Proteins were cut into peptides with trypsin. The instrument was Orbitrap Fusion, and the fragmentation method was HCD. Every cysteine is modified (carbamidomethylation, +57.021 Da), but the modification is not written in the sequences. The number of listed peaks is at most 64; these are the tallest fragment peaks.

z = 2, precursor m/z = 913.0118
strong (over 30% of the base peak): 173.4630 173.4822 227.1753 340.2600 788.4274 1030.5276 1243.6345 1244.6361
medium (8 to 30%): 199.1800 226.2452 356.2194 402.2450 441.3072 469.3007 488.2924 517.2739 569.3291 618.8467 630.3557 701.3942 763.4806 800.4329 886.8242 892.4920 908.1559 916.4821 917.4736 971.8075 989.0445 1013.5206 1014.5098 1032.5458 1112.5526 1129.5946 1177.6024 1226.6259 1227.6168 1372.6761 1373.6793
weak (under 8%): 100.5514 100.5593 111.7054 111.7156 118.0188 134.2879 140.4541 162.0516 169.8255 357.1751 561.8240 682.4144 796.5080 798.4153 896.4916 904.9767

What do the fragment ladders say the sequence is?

The precursor, m/z 913.0118 with charge state 2+, has neutral mass 1824.009 Da.

In the y series, reading runs from the C-terminus and begins at water plus a proton (19.018):
y ion 402.2450: +383.2272 = a stretch that the mass alone does not identify
y ion 517.2739: +115.0289 = D
y ion 630.3557: +113.0818 = L/I
y ion 701.3942: +71.0385 = A
y ion 788.4274: +87.0332 = S
y ion 916.4821: +128.0547 = Q
y ion 1030.5276: +114.0455 = N
y ion 1129.5946: +99.0670 = V
y ion 1243.6345: +114.0399 = N
y ion 1372.6761: +129.0416 = E
Gap between the last y ion and the whole peptide (MH+): 452.34 = a stretch that the mass alone does not identify

b series | from N-terminus | start H+ (1.007):
b2 227.1753: +226.1680 = tentatively L/I + L/I
b3 340.2600: +113.0847 = L/I

From b 340.2600, y 1372.6761 and the neutral mass: 113.09 = L/I

Partial sequence: [226.1680]LLENVNQSALD[383.2272]. I and L are not distinguished.

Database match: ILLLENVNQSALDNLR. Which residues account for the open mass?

IL weighs 226.168, for the gap of 226.1680.
NLR weighs 383.228, for the gap of 383.2272.
Calculated mass 1824.011 Da; observed 1824.009 Da.

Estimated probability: 99%
Peak assignments:
- 402.2450: y3
- 517.2739: y4
- 630.3557: y5
- 701.3942: y6
- 788.4274: y7
- 916.4821: y8
- 1030.5276: y9
- 1129.5946: y10
- 1243.6345: y11
- 1372.6761: y12
- 227.1753: b2
- 340.2600: b3
- 199.1800: a2
- 356.2194: LLE internal
- 357.1751: LEN internal
- 469.3007: LLLE internal
- 1244.6361: y11 M+1
- 1373.6793: y12 M+1